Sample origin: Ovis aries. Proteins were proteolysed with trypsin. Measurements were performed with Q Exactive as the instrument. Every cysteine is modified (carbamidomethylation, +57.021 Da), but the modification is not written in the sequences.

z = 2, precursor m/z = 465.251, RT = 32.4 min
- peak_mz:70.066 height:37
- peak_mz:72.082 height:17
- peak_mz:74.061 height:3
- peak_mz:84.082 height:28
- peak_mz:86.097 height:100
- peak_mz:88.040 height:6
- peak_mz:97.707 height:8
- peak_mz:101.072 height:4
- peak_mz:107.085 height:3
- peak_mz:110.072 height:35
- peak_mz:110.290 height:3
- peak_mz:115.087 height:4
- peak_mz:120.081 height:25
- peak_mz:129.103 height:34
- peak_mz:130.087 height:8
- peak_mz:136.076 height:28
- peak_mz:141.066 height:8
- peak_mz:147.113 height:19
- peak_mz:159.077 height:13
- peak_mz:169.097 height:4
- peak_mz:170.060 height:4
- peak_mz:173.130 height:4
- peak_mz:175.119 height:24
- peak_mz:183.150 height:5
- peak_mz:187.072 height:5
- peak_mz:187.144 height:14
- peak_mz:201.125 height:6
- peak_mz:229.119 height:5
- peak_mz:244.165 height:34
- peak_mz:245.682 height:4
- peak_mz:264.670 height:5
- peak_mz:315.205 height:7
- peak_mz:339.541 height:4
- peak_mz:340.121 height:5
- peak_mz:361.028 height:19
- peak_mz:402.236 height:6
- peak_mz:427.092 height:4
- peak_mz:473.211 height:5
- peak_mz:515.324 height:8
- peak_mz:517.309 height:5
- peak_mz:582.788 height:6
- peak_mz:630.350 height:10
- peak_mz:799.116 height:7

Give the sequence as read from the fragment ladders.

Charge 2+ and m/z 465.251 put the neutral mass of the precursor at 928.487 Da.

y series, C-terminal residue first, counted from water plus a proton (19.018):
y1 147.113: +128.095 = K
y2 244.165: +97.052 = P
y3 315.205: +71.040 = A
y4 402.236: +87.031 = S
y5 515.324: +113.088 = L/I
y6 630.350: +115.026 = D
From the last y ion to the whole peptide (MH+): 299.14 = possibly L/I + W (order not shown)

Sequence with mass gaps: {299.14}DLSAPK. Read L as L or I.

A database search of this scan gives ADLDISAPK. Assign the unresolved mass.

The gap of 299.14 is ADL, calculated 299.148.
Calculated mass 928.487 Da; observed 928.487 Da.

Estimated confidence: firm
Peak assignments:
  147.113 y1
  244.165 y2
  315.205 y3
  402.236 y4
  515.324 y5
  630.350 y6
  187.072 b2
  129.103 y1-H2O
  130.087 y1-NH3
  159.077 a2
  169.097 internal-AP
  173.130 internal-IS-CO
  201.125 internal-IS
  229.119 internal-DL
  70.066 P immonium
  84.082 K-NH3 immonium
  86.097 L/I immonium
  88.040 D immonium